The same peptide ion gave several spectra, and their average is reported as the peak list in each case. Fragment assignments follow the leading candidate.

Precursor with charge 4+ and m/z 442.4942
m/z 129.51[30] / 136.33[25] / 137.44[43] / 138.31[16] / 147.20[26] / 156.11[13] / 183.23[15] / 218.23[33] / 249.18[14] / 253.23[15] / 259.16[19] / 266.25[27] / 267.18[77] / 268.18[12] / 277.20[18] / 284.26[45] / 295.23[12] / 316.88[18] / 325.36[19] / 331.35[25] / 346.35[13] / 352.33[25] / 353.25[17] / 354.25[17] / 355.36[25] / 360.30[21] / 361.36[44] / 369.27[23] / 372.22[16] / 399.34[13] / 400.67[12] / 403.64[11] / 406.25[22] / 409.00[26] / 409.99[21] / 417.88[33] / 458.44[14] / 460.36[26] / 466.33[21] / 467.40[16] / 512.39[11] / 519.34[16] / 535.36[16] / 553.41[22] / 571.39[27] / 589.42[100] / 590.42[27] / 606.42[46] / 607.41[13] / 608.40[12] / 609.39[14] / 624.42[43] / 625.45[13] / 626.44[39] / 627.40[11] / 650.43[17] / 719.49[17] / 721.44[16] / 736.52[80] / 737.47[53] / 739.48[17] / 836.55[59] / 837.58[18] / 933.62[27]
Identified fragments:
| m/z | ion |
|---|---|
| 147.20 | y1+ |
| 284.26 | y2+ |
| 399.34 | y3+ |
| 512.39 | y4+ |
| 626.44 | y5+ |
| 739.48 | y6+ |
| 836.55 | y7+ |
| 933.62 | y8+ |
| 369.27 | b7++ |
| 417.88 | b8++ |
| 571.39 | b11++ |
| 266.25 | y2-H2O+ |
| 267.18 | y2-NH3+ |
| 609.39 | y5-NH3+ |
| 721.44 | y6-H2O+ |
| 183.23 | b2-H2O+ |
| 719.49 | b7-H2O+ |
| 466.33 | b4+ or b9++ |
| 627.40 | y5+ isotope |
| 837.58 | y7+ isotope |
Peptide candidates: {"ISQHLSAPPPINLDHK": "high, 98%"}
Modifications: none | Formula: C79H127N23O23 | Residues the ladder does not order: I1-A7

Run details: The sample is from Zea mays. Frag. method: HCD. MS2 resolution: low (0.5 m/z tolerance).